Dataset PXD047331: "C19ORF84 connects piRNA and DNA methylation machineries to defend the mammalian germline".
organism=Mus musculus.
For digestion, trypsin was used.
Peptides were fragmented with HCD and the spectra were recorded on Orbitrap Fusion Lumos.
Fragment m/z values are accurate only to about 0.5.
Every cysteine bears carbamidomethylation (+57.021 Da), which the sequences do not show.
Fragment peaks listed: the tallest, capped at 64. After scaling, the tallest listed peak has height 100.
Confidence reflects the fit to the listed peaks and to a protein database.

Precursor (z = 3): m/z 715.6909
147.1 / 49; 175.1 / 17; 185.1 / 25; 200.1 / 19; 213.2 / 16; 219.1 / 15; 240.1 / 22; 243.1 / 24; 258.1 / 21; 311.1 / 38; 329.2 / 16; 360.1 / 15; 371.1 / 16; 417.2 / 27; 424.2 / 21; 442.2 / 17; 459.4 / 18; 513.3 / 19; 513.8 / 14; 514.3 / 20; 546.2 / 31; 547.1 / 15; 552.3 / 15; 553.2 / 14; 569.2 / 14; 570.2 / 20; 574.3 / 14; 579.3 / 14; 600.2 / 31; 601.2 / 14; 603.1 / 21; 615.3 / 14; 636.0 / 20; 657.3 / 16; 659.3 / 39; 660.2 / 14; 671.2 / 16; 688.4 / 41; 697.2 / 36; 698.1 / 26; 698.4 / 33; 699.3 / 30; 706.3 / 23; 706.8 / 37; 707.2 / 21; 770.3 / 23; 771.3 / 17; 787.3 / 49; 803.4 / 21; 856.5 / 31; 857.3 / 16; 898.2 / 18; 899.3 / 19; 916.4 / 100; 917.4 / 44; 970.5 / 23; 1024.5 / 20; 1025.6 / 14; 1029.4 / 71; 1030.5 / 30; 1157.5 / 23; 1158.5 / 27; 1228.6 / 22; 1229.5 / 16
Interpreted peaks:
175.1: y1 +R
417.2: y3 +LE
546.2: y4 +E
659.3: y5 +L
787.3: y6 +Q
916.4: y7 +E
1029.4: y8 +L
1157.5: y9 +Q
579.3: y9^2
1228.6: y10 +A
688.4: y11^2 +M(ox)
258.1: b2 +EQ
329.2: b3 +A
442.2: b4 +L
570.2: b5 +Q
770.3: b7 +EA
240.1: b2-H2O
311.1: b3-H2O
424.2: b4-H2O
552.3: b5-H2O
899.3: b8-H2O or y7-NH3
547.1: y4 M+1
660.2: y5 M+1
1030.5: y8 M+1
Possible peptides:
- EQALQEAM(ox)AQLEQLELER | high, 99%
Mods: oxidation on M8; Calculated monoisotopic mass: 2144.0419 Da; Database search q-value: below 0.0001; From protein: Switch-associated protein 70 (Swap70, Q6A028); Measured neutral mass: 2144.051 Da